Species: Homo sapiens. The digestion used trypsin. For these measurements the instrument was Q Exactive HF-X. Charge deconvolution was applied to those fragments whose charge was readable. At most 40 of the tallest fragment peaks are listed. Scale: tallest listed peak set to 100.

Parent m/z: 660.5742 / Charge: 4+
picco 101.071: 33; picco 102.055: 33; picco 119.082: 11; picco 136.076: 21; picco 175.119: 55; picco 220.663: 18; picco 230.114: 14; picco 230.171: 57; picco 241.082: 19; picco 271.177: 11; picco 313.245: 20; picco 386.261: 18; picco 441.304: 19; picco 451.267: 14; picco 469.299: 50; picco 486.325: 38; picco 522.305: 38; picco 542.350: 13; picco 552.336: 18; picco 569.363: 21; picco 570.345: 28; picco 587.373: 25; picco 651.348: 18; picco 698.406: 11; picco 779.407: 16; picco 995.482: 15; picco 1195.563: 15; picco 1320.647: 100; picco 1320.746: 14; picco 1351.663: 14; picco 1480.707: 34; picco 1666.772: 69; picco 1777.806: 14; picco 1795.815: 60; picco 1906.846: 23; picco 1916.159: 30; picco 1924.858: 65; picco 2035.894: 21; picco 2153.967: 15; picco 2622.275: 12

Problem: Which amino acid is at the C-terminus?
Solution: Residue: arginine (R).

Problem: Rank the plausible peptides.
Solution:
1) QK(tmt)TQEEGEERAESEQEAYLR	very strong

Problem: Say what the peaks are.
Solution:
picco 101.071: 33 [a1]; picco 102.055: 33 [immonium E]; picco 119.082: 11 [?]; picco 136.076: 21 [immonium Y]; picco 175.119: 55 [y1]; picco 220.663: 18 [?]; picco 230.114: 14 [int TQ]; picco 230.171: 57 [whole tag]; picco 241.082: 19 [?]; picco 271.177: 11 [y2-NH3]; picco 313.245: 20 [?]; picco 386.261: 18 [?]; picco 441.304: 19 [?]; picco 451.267: 14 [y3]; picco 469.299: 50 [b2-NH3]; picco 486.325: 38 [b2]; picco 522.305: 38 [y4]; picco 542.350: 13 [?]; picco 552.336: 18 [?]; picco 569.363: 21 [b3-H2O]; picco 570.345: 28 [b3-NH3]; picco 587.373: 25 [b3]; picco 651.348: 18 [y5]; picco 698.406: 11 [b4-NH3]; picco 779.407: 16 [y6]; picco 995.482: 15 [y8]; picco 1195.563: 15 [y10]; picco 1320.647: 100 [?]; picco 1320.746: 14 [?]; picco 1351.663: 14 [y11]; picco 1480.707: 34 [y12]; picco 1666.772: 69 [y14]; picco 1777.806: 14 [y15-H2O]; picco 1795.815: 60 [y15]; picco 1906.846: 23 [y16-H2O]; picco 1916.159: 30 [?]; picco 1924.858: 65 [y16]; picco 2035.894: 21 [y17-NH3]; picco 2153.967: 15 [y18]; picco 2622.275: 12 [?]

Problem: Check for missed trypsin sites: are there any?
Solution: The number of missed sites is 2: after K2 and R10.